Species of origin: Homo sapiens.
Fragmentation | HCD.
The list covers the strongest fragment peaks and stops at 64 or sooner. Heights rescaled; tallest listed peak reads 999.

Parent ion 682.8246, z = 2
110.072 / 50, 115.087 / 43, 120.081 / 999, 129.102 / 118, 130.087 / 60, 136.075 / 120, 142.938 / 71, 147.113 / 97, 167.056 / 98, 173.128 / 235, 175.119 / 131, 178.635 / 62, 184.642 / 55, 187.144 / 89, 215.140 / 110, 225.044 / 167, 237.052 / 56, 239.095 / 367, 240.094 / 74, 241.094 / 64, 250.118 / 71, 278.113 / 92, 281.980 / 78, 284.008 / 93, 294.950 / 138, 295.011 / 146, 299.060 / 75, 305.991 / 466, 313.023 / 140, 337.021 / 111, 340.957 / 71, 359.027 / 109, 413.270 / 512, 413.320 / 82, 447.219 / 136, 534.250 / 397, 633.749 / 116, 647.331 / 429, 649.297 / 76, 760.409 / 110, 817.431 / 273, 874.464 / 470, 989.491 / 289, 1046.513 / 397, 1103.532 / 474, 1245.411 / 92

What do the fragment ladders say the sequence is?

The 2+ precursor ion, m/z 682.8246, has neutral mass 1363.635 Da.

From a start of water plus a proton (19.018), the y ions read from the C-terminal end:
y1 147.113: +128.095 = K
y? 447.219: +300.106 = perhaps H + Y, or N + W (order unknown)
y? 534.250: +87.031 = S
y? 647.331: +113.081 = L/I
y? 760.409: +113.078 = L/I
y? 817.431: +57.022 = G
y? 874.464: +57.033 = G
y? 989.491: +115.027 = D
y? 1046.513: +57.022 = G
y? 1103.532: +57.019 = G
Whole peptide (MH+) minus the last y ion: 261.11 = perhaps F + N (order unknown)

The steps fix <261.11>GGDGGLLS<300.106>K, where a mass stands for residues that they leave open. Leu and Ile weigh the same, so both are written L.

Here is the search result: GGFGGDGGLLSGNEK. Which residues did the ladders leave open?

261.11: GGF, 261.111 by calculation
300.106: GNE, 300.107 by calculation
Total: 1363.637 Da calculated, 1363.635 Da from the precursor.

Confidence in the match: 99%
Annotated peaks: 147.11 is y1; 447.22 is y4; 534.25 is y5; 647.33 is y6; 760.41 is y7; 817.43 is y8; 874.46 is y9; 989.49 is y10; 1046.51 is y11; 1103.53 is y12; 129.10 is y1-H2O; 130.09 is y1-NH3; 120.08 is imm. F